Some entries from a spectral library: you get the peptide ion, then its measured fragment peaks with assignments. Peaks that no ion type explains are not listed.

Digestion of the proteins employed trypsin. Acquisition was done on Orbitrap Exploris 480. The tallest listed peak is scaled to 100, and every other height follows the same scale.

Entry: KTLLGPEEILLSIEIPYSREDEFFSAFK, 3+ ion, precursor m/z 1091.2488
101.1073 11 a(1)
120.0807 39 imm. F
129.1022 70 y(1)-H2O
130.0863 15 y(1)-NH3
147.1127 33 y(1)
187.1440 8 internal-TL-CO
212.1393 9 b(2)-H2O
215.1388 16 internal-TL
230.1496 13 b(2)
294.1811 37 y(2)
325.2234 7 b(3)-H2O
343.2338 17 b(3)
356.1453 11 internal-PEE
365.2180 15 y(3)
413.1665 9 internal-GPEE
428.3228 17 a(4)
438.3081 11 b(4)-H2O
452.2495 19 y(4)
456.3177 30 b(4)
469.2288 8 internal-PEEI
485.3448 7 a(5)
495.3271 8 b(5)-H2O
513.3391 17 b(5)
582.3153 8 internal-PEEIL
599.3184 8 y(5)
746.3871 8 y(6)
811.8779 18 y(13)(2+)
875.4288 11 y(7)
981.5633 14 b(9)
990.4658 7 y(8)
1033.0013 17 y(17)(2+)
1085.2421 8 prec-H2O(3+)
1085.5724 18 prec-NH3(3+)
1089.5493 13 y(18)(2+)
1094.6464 13 b(10)
1146.0874 16 y(19)(2+)
1202.6260 9 y(20)(2+)
1203.1248 15 y(20)(2+) isotope
1207.7349 10 b(11)
1380.1978 30 y(23)(2+)
1380.6943 57 y(23)(2+) isotope
1408.7124 49 y(24)(2+)
1409.2054 100 y(24)(2+) isotope
1465.2498 15 y(25)(2+)
1465.7463 32 y(25)(2+) isotope
1536.8879 9 b(14)
1563.8008 8 y(27)-NH3(2+)
1622.7526 36 y(13)
1864.8752 7 y(15)
Match probability: 90%

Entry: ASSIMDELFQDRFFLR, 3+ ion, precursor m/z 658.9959
102.0550 8 imm. E
104.0527 8 imm. M
120.0811 8 imm. F
131.0816 21 a(2)
141.0660 6 b(2)-H2O
159.0768 16 b(2)
173.1286 31 internal-SI-CO
175.1193 24 y(1)
201.1236 14 internal-SI
217.0816 3 internal-DE-CO
228.0980 29 b(3)-H2O
245.0778 5 internal-DE
246.1091 6 b(3)
247.0758 5 internal-MD
341.1813 6 b(4)-H2O
358.1604 3 internal-DEL
369.7242 12 y(5)(2+)
376.1180 8 internal-MDE
489.2030 3 internal-IMDE
491.2662 3 y(7)(2+)
564.8015 9 y(8)(2+)
582.3438 4 y(4)
621.3450 19 y(9)(2+)
676.8549 5 y(10)-H2O(2+)
685.8658 37 y(10)(2+)
721.4127 3 y(5)-NH3
738.4402 7 y(5)
743.3787 50 y(11)(2+)
808.8982 100 y(12)(2+)
836.4437 4 y(6)-NH3
865.4422 22 y(13)(2+)
900.4431 3 y(14)-NH3(2+)
908.9582 33 y(14)(2+)
952.4730 9 y(15)(2+)
964.4979 8 y(7)-NH3
1111.5675 11 y(8)-NH3
Match probability: 99%